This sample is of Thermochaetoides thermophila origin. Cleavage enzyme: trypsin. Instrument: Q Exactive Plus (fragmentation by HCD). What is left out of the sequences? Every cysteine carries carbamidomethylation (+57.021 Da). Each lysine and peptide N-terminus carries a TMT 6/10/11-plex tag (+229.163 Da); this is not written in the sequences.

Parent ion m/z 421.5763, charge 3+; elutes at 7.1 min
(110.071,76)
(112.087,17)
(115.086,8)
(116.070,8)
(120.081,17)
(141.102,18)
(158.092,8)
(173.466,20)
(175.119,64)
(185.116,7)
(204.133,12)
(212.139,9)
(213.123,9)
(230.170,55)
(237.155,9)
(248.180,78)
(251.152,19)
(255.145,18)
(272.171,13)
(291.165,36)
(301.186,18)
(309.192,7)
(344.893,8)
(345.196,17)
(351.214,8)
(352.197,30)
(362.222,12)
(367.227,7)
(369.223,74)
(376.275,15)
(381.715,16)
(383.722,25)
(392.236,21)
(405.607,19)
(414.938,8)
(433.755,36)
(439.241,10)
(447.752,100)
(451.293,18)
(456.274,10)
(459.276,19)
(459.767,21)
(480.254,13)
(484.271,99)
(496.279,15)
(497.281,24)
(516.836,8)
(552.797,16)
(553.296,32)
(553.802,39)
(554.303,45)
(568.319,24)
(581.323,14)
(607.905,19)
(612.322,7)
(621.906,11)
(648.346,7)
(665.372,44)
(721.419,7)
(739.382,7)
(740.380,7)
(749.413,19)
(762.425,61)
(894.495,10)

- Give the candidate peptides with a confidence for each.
  1) DRPPAQPPR (0.99)

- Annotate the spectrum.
  y1	175.119
y2	272.171
y3	369.223
y3++	185.116
y4	497.281
y5	568.319
y6	665.372
y7	762.425
y7++	381.715
y8++	459.767
b1	345.196
b2++	251.152
b5++	383.722
b6	894.495
b6++	447.752
b7++	496.279
y1-NH3	158.092
y2-NH3	255.145
y3-H2O	351.214
y3-NH3	352.197
y4-NH3	480.254
y6-NH3	648.346
b2-NH3	484.271
b3-NH3	581.323
b3-NH3++	291.165
b5-NH3	749.413
b6-NH3++	439.241
imm(R-NH3)	112.087
whole tag	230.170

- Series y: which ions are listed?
  y1, y2, y3, y4, y5, y6, y7 and y8.

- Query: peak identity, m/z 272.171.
  That peak, m/z 272.171, is y2: the last 2 residues (PR), charge 1+.